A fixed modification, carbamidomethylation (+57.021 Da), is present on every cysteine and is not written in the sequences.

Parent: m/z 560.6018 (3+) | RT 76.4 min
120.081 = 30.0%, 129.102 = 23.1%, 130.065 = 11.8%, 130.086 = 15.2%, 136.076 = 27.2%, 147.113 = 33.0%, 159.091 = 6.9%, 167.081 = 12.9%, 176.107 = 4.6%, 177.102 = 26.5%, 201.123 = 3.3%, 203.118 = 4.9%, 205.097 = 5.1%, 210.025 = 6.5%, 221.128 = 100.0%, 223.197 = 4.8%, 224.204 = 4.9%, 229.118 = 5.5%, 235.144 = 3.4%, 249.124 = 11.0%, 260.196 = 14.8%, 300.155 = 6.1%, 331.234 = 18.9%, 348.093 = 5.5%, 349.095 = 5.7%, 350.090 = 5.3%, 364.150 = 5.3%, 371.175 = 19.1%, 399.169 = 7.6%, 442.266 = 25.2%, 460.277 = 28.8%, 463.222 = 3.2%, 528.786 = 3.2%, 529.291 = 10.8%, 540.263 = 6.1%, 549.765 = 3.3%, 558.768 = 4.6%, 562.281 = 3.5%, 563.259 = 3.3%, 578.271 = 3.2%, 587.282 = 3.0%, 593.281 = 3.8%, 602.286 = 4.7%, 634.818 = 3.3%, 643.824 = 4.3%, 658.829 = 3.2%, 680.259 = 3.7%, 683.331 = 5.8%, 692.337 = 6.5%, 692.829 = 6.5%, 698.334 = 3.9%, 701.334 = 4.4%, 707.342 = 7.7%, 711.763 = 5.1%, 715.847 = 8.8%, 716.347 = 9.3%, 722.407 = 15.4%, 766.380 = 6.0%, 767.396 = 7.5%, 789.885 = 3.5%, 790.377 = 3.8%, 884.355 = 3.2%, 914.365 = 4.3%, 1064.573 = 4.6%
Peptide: not identified

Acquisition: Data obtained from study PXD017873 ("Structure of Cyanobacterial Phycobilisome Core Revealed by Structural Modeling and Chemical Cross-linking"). Sample: Synechocystis sp. PCC 6803 substr. GT-S. The sample: treatment: BS3 chemical cross-linking. The peptides come from proteins digested with trypsin. The mass spectrometer used for acquisition was Q Exactive HF.